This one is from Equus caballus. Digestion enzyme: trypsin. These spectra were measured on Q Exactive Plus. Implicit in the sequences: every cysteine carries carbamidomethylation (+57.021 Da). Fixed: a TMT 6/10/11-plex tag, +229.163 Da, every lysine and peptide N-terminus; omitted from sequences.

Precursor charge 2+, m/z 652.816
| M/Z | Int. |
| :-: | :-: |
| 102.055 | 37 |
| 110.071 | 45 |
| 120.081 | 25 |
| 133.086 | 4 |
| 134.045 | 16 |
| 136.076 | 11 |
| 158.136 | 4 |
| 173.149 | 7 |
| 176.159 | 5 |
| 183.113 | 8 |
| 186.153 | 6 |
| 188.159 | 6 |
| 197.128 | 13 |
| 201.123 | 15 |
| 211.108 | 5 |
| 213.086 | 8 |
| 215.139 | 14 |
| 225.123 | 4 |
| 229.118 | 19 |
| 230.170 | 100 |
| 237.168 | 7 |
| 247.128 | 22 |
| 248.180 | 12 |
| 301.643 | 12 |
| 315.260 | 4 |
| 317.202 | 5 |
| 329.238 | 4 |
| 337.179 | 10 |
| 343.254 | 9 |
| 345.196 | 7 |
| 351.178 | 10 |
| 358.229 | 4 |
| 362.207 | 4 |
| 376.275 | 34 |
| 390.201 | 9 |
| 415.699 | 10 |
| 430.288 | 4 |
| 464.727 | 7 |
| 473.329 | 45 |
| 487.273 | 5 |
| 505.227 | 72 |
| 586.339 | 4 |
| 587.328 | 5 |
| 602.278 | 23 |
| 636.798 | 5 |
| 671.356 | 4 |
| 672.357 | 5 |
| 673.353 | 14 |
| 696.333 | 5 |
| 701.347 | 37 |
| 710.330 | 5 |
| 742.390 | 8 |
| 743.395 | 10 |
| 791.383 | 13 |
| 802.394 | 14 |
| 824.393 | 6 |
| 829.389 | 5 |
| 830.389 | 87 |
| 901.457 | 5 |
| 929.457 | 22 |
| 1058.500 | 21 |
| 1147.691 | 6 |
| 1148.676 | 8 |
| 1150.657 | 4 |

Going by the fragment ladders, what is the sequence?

In neutral form, the 2+ precursor at m/z 652.816 has a mass of 1303.617 Da.

b ladder from the N-terminus, baseline proton = 1.007:
b1 390.201: +389.194 = C(+57.02) with the terminal +229.16
b2 505.227: +115.026 = D
b3 602.278: +97.051 = P
b4 701.347: +99.069 = V
b5 830.389: +129.042 = E
b6 929.457: +99.068 = V
b7 1058.500: +129.043 = E
Whole peptide (MH+, less water) minus the last b ion: 228.11 = a gap that fits D + L/I, or E + V (order open)

Sequence with mass gaps: CDPVEVE[gap 228.11].

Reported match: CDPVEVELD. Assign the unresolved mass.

Gap 228.11 -> LD (228.111)
Whole peptide: calculated 1303.617 Da, measured 1303.617.

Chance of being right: 0.99
Marked peaks: 102.055 [imm E], 134.045 [y1], 229.118 [y2-H2O], 230.170 [cleaved tag], 247.128 [y2], 362.207 [a1], 390.201 [b1], 505.227 [b2], 602.278 [b3], 673.353 [a4], 701.347 [b4], 802.394 [a5], 830.389 [b5], 901.457 [a6], 929.457 [b6], 1058.500 [b7]